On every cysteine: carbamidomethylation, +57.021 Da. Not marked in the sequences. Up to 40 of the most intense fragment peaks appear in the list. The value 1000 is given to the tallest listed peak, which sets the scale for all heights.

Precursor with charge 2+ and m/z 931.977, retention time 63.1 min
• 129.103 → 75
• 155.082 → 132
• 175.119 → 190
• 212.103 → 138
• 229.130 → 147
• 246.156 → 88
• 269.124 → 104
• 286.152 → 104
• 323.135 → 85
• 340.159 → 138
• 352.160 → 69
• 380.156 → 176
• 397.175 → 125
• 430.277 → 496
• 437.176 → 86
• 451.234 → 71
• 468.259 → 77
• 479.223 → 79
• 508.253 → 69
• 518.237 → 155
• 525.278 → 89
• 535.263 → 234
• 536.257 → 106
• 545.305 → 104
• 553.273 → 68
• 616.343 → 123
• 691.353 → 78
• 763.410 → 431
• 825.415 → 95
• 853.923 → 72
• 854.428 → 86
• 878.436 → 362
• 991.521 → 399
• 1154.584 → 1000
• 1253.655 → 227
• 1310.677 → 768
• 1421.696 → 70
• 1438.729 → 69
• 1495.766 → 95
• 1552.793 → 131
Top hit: GVGPGGQGVYLDFADALAR
ID confidence: 0.99
Modifications: none | Cleavages seen: 15 of 18 | Observed mass: 1861.939 Da | Stretches of unproven order: G1-V2, P4-G5, A16-L17
Fragment annotation:
y(1): 175.119
y(2): 246.156
y(4): 430.277
y(5): 545.305
y(6): 616.343
y(7): 763.410
y(8): 878.436
y(9): 991.521
y(10): 1154.584
y(11): 1253.655
y(12): 1310.677
y(13): 1438.729
y(14): 1495.766
y(16)++: 825.415
y(17)++: 853.923
b(7): 553.273
y(2)-NH3: 229.130
y(13)-NH3: 1421.696
b(7)-H2O: 535.263
b(9)-H2O: 691.353
a(2): 129.103
a(7): 525.278
int GP: 155.082
int GPG: 212.103
int GPGG: 269.124
int PGGQ: 340.159
y(17)++ isotope: 854.428

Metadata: The analysed material came from Streptomyces peucetius subsp. caesius. Proteolytic enzyme: trypsin. Recorded with HCD fragmentation (instrument: Q Exactive HF).